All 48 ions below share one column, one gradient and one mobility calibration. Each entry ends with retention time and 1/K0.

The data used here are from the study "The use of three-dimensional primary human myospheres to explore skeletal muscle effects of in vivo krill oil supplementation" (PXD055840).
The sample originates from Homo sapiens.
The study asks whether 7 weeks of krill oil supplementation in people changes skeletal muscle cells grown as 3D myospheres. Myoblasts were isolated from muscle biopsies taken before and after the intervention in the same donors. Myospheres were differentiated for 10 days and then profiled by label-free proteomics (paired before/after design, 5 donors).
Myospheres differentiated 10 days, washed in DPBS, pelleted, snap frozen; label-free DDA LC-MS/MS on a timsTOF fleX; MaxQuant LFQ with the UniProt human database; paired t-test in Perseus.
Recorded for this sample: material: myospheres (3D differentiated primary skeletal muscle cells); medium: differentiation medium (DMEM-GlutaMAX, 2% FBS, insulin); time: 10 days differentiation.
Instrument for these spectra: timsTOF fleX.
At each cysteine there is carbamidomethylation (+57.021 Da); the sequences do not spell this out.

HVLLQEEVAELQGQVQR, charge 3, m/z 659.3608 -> 1/K0 0.937, RT 31.2 min
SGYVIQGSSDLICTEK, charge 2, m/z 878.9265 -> 1/K0 1.064, RT 25.5 min
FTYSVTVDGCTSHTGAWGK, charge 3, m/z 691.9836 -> 1/K0 0.868, RT 23.8 min
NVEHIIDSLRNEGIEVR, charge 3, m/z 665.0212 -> 1/K0 0.892, RT 31.4 min
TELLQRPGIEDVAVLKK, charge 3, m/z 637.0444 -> 1/K0 0.868, RT 25.2 min
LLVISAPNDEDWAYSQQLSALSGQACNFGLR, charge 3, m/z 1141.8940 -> 1/K0 1.093, RT 41.6 min
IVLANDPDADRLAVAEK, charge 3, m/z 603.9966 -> 1/K0 0.874, RT 22.9 min
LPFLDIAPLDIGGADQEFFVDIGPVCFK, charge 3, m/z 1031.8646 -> 1/K0 1.176, RT 42.1 min
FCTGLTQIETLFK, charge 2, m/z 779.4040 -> 1/K0 1.041, RT 39.9 min
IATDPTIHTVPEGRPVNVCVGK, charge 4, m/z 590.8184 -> 1/K0 0.895, RT 20.3 min
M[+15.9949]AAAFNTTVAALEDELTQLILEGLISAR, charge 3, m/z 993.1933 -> 1/K0 1.137, RT 42.2 min
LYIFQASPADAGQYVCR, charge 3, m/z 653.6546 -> 1/K0 0.902, RT 32.8 min
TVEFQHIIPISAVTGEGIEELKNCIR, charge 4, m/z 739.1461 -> 1/K0 1.011, RT 37.6 min
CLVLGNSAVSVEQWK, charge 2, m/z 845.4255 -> 1/K0 1.055, RT 31.6 min
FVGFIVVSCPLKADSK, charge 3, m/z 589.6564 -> 1/K0 0.860, RT 32.4 min
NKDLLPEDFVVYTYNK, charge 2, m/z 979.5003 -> 1/K0 1.155, RT 32.9 min
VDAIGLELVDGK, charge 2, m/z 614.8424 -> 1/K0 0.921, RT 32.1 min
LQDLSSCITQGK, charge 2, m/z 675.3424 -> 1/K0 0.943, RT 19.8 min
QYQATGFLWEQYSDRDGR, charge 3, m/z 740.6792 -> 1/K0 0.950, RT 30.6 min
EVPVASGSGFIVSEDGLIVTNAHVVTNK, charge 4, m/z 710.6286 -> 1/K0 0.970, RT 33.8 min
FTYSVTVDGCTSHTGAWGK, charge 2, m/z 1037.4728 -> 1/K0 1.263, RT 23.8 min
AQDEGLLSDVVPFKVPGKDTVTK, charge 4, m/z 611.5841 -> 1/K0 0.881, RT 32.4 min
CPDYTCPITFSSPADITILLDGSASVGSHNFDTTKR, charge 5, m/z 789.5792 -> 1/K0 0.980, RT 39.6 min
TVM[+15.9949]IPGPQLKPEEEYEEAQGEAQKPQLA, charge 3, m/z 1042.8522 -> 1/K0 1.053, RT 29.0 min
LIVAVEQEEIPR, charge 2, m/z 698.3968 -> 1/K0 0.990, RT 27.3 min
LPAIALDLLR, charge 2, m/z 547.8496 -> 1/K0 0.858, RT 39.6 min
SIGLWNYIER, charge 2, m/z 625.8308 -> 1/K0 0.912, RT 35.8 min
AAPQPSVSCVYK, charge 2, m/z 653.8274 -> 1/K0 0.908, RT 16.5 min
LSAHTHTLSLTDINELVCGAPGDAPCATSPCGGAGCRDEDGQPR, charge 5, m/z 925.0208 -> 1/K0 1.070, RT 31.0 min
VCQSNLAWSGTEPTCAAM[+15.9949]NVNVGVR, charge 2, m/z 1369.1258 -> 1/K0 1.266, RT 27.7 min
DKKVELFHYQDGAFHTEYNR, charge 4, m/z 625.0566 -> 1/K0 0.896, RT 21.2 min
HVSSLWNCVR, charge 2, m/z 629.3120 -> 1/K0 0.899, RT 20.1 min
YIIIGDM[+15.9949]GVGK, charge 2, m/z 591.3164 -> 1/K0 0.889, RT 24.7 min
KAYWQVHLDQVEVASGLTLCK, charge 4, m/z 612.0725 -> 1/K0 0.888, RT 32.3 min
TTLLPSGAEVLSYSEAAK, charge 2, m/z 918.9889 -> 1/K0 1.122, RT 33.1 min
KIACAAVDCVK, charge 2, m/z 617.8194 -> 1/K0 0.906, RT 10.7 min
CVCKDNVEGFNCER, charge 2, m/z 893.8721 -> 1/K0 1.050, RT 12.7 min
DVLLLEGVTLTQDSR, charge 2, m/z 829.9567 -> 1/K0 1.121, RT 37.5 min
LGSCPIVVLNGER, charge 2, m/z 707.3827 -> 1/K0 0.948, RT 26.8 min
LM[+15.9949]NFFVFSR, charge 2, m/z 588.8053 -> 1/K0 0.889, RT 34.9 min
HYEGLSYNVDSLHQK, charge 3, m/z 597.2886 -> 1/K0 0.872, RT 18.0 min
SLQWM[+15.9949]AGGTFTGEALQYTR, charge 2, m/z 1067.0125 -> 1/K0 1.185, RT 33.3 min
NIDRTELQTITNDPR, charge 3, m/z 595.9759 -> 1/K0 0.856, RT 20.5 min
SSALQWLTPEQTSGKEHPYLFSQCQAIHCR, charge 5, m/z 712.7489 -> 1/K0 0.935, RT 30.0 min
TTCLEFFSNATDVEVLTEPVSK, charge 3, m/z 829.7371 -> 1/K0 1.011, RT 39.0 min
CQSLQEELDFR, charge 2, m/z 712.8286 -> 1/K0 0.962, RT 27.9 min
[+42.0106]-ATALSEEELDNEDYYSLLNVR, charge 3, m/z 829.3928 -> 1/K0 1.019, RT 41.7 min
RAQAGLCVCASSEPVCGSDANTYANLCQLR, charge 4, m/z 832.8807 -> 1/K0 1.029, RT 27.3 min